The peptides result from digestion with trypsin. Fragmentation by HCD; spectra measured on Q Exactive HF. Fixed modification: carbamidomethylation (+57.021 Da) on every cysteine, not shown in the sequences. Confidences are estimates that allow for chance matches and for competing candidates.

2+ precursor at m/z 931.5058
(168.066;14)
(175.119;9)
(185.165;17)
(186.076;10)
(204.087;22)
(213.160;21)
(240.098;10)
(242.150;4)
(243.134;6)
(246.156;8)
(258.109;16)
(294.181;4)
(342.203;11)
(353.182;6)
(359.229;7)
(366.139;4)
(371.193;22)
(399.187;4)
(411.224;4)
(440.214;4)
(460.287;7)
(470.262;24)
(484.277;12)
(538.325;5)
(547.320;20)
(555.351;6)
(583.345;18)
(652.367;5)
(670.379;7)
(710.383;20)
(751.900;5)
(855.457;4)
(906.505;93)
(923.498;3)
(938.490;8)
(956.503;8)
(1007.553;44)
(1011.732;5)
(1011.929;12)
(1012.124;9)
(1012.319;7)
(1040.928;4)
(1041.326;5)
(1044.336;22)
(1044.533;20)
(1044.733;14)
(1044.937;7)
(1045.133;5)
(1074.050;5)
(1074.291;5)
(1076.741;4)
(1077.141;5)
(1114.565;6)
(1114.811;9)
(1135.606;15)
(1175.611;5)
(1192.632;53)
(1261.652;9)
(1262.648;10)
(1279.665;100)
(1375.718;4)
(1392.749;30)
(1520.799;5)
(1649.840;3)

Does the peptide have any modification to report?
Yes. Modification entry: hydroxyisobutyrylation on K14.

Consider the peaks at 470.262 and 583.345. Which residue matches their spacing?
Gap 113.083: leucine or isoleucine (L/I), residue mass 113.084.

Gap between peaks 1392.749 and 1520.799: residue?
A gap of 128.050 fits glutamine (Q), residue mass 128.059.

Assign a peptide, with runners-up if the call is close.
VLEQLSGQTPVYSK(hib)AR (high)

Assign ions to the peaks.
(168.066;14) [n/a]
(175.119;9) [y1]
(185.165;17) [a2]
(186.076;10) [n/a]
(204.087;22) [n/a]
(213.160;21) [b2]
(240.098;10) [internal-EQ-H2O]
(242.150;4) [internal-QL]
(243.134;6) [internal-LE]
(246.156;8) [y2]
(258.109;16) [internal-EQ]
(294.181;4) [n/a]
(342.203;11) [b3]
(353.182;6) [internal-LEQ-H2O]
(359.229;7) [n/a]
(366.139;4) [n/a]
(371.193;22) [internal-LEQ]
(399.187;4) [n/a]
(411.224;4) [n/a]
(440.214;4) [n/a]
(460.287;7) [y3]
(470.262;24) [b4]
(484.277;12) [internal-LEQL]
(538.325;5) [n/a]
(547.320;20) [y4]
(555.351;6) [a5]
(583.345;18) [b5]
(652.367;5) [b6-H2O]
(670.379;7) [b6]
(710.383;20) [y5]
(751.900;5) [y13-H2O^2]
(855.457;4) [b8]
(906.505;93) [y7]
(923.498;3) [n/a]
(938.490;8) [b9-H2O]
(956.503;8) [b9]
(1007.553;44) [y8]
(1011.732;5) [n/a]
(1011.929;12) [n/a]
(1012.124;9) [n/a]
(1012.319;7) [n/a]
(1040.928;4) [n/a]
(1041.326;5) [n/a]
(1044.336;22) [n/a]
(1044.533;20) [n/a]
(1044.733;14) [n/a]
(1044.937;7) [n/a]
(1045.133;5) [n/a]
(1074.050;5) [n/a]
(1074.291;5) [n/a]
(1076.741;4) [n/a]
(1077.141;5) [n/a]
(1114.565;6) [n/a]
(1114.811;9) [n/a]
(1135.606;15) [y9]
(1175.611;5) [y10-NH3]
(1192.632;53) [y10]
(1261.652;9) [y11-H2O]
(1262.648;10) [y11-NH3]
(1279.665;100) [y11]
(1375.718;4) [y12-NH3]
(1392.749;30) [y12]
(1520.799;5) [y13]
(1649.840;3) [y14]

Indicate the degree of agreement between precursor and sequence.
That is an error of +1.4 ppm, since the calculated m/z is 931.5045.

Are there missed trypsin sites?
No, none.